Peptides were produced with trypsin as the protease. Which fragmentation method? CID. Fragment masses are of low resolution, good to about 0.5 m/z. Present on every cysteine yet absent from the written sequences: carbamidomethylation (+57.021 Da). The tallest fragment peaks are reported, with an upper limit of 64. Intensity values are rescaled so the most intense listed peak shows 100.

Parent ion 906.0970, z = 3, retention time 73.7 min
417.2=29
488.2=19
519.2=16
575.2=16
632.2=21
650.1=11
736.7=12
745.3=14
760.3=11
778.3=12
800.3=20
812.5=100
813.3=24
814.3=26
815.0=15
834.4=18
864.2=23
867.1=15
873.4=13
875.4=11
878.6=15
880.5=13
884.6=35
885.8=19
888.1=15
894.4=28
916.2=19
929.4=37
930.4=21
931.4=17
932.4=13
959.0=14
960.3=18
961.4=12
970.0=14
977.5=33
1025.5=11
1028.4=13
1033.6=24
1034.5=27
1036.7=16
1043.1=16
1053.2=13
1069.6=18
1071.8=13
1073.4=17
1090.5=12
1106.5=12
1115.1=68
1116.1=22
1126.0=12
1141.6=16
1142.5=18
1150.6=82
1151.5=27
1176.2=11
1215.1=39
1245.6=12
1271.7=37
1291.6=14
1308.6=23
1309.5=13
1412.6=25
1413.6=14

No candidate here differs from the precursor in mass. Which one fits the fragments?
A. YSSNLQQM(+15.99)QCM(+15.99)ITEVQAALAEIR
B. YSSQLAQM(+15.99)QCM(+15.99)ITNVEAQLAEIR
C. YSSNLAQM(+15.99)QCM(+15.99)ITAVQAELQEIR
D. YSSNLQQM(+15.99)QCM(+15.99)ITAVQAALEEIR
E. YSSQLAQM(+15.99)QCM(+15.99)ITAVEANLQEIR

Answer: B

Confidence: near certain, 99%
Annotation: 417.2 (y3) | 488.2 (y4) | 632.2 (b6-H2O) | 650.1 (b6) | 760.3 (b7-H2O) | 778.3 (b7) | 800.3 (y7) | 894.4 (b15++) | 929.4 (y8) | 930.4 (y8 iso1) | 959.0 (b16++) | 970.0 (y16++) | 1028.4 (y9) | 1069.6 (y18++) | 1115.1 (b19++) | 1126.0 (y19++) | 1141.6 (b20-H2O++) | 1142.5 (y10) | 1150.6 (b20++) | 1215.1 (b21++) | 1271.7 (b22++)